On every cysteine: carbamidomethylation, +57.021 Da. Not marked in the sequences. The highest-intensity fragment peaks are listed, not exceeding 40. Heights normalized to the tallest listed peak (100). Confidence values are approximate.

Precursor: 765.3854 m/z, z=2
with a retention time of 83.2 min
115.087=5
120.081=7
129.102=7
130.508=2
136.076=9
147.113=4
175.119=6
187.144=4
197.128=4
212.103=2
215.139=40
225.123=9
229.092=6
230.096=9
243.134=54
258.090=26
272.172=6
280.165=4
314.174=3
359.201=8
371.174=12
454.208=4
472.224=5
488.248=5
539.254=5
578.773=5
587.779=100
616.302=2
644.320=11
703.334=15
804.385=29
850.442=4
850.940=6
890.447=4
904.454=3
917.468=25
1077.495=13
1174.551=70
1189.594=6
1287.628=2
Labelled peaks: y(1) +R (175.12), y(2) +P (272.17), y(3) +S (359.20), y(4) +E (488.25), y(5) +Q (616.30), y(6) +S (703.33), y(7) +T (804.39), y(8) +L (917.47), y(9) +C (1077.50), y(9)++ (539.25), y(10) +P (1174.55), y(10)++ (587.78), y(11) +L (1287.63), y(11)++ (644.32), b(2) +EL (243.13), y(10)-H2O++ (578.77), b(2)-H2O (225.12), a(2) (215.14), PC-CO internal (230.10), PC internal (258.09), LPC internal (371.17), PCLT internal (472.22)
Best candidate: ELLPCLTSQESPR (confidence 0.99)
Formula: C64H108N18O23S | Theoretical neutral mass: 1528.7555 Da | Mass error: +0.5 ppm | Matched intensity: 85% | Bond coverage: 11 of 12 | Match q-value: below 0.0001 | Order not shown by the fragments: E1-L2

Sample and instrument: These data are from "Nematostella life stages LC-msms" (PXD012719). Sampled organism(s): Nematostella vectensis. Proteins were proteolysed with trypsin. Precursors were fragmented using HCD; instrument: Q Exactive.